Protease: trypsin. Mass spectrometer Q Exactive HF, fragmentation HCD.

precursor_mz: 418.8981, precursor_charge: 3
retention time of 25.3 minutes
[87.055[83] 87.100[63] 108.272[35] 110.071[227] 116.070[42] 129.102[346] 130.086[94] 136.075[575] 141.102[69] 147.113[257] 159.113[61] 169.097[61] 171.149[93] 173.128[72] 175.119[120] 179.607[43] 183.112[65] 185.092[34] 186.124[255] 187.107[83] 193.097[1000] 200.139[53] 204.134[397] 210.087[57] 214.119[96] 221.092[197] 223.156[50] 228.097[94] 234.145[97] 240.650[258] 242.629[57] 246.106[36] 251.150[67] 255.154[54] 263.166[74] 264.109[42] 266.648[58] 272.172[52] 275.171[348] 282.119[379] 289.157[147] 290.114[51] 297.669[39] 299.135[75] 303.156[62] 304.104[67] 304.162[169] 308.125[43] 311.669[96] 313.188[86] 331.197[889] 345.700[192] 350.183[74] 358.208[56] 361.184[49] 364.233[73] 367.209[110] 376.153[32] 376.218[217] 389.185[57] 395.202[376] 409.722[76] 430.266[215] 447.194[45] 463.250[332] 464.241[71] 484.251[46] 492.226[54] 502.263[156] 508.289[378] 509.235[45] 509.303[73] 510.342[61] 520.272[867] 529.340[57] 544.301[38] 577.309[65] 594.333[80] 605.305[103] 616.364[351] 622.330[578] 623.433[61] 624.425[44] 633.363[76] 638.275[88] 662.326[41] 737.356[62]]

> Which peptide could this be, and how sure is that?
SGHIINIGSTAGK [0.99]

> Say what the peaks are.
{"87.055": "imm. N", "110.071": "imm. H", "129.102": "y1-H2O", "130.086": "y1-NH3", "147.113": "y1", "179.607": "y4-H2O^2+", "186.124": "y2-H2O", "187.107": "y2-NH3", "204.134": "y2", "228.097": "internal GST-H2O", "246.106": "internal GST", "264.109": "b3-H2O", "275.171": "y3", "282.119": "b3", "303.156": "b6-NH3^2+", "311.669": "b6^2+", "358.208": "y4-H2O", "364.233": "internal HII", "367.209": "a4", "376.218": "y4", "395.202": "b4", "463.250": "y5", "502.263": "y6-H2O", "508.289": "b5", "520.272": "y6", "594.333": "a6", "605.305": "b6-NH3", "622.330": "b6"}

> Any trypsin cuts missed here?
Zero missed sites.

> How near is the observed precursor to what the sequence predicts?
From the calculated m/z, 418.8982, an error of -0.3 ppm follows.

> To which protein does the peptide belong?
NADP-dependent 3-hydroxy acid dehydrogenase YdfG (SAMN05192545_3612, A0ABY0UYM1, Maribacter dokdonensis), residues 130 to 142 (not unique: other genes encoding it, 1).

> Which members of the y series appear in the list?
y1, y2, y3, y4, y5 and y6.